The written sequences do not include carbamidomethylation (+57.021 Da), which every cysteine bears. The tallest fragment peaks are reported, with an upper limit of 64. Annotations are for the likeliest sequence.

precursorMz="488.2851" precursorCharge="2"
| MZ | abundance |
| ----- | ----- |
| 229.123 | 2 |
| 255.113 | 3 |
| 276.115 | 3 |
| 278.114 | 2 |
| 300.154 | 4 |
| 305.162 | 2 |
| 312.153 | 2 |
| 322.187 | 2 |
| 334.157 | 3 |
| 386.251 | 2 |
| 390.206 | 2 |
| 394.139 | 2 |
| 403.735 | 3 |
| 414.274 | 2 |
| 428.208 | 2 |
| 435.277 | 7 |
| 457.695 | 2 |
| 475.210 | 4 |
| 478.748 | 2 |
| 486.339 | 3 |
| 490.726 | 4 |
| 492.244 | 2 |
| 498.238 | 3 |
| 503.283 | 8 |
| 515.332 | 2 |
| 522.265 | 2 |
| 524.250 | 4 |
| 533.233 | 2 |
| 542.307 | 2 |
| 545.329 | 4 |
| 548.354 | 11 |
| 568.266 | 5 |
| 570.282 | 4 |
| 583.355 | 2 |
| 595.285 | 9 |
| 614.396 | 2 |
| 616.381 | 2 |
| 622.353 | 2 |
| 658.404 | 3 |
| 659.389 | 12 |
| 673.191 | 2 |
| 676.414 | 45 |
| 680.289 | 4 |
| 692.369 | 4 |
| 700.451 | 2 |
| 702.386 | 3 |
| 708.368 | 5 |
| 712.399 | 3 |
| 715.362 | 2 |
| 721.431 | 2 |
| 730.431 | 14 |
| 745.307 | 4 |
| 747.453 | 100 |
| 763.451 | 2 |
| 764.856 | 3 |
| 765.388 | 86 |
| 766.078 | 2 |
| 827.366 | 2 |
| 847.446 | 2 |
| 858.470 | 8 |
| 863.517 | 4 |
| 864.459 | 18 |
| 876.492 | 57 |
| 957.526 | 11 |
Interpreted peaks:
ion	m/z
y(2) +FR	322.187
y(3) +L	435.277
y(4) +L	548.354
y(5) +Q	676.414
y(6) +A	747.453
y(7) +E	876.492
b(3) +VEA	300.154
b(4) +Q	428.208
y(2)-NH3	305.162
y(5)-NH3	659.389
y(6)-NH3	730.431
y(7)-H2O	858.470
Possible sequences:
  VEAQLLFR, 0.99
Modifications: none; Molecular formula: C45H74N12O12; Calculated mass: 974.5549 Da; Cleavages seen: 6 of 7; Neutral mass: 974.556 Da; Stretches of unproven order: F7-R8
Looks chimeric with: LVGLAFDSR (2+), giving y(5) 595.285, y(6) 708.368, y(7) 765.388, y(8) 864.459

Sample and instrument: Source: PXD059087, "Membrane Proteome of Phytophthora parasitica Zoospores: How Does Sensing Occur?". organism=Phytophthora nicotianae. Sample conditions: material: zoospore cell body membrane fraction; time: zoospore stage; medium: V8 liquid medium, then 2% water agar for 7 days, zoospores released in water; extract: membrane-enriched (Mem-PER), SDS-PAGE gel band in-gel tryptic digest. Proteins were subjected to digestion with trypsin. Instrument for these spectra: timsTOF Pro.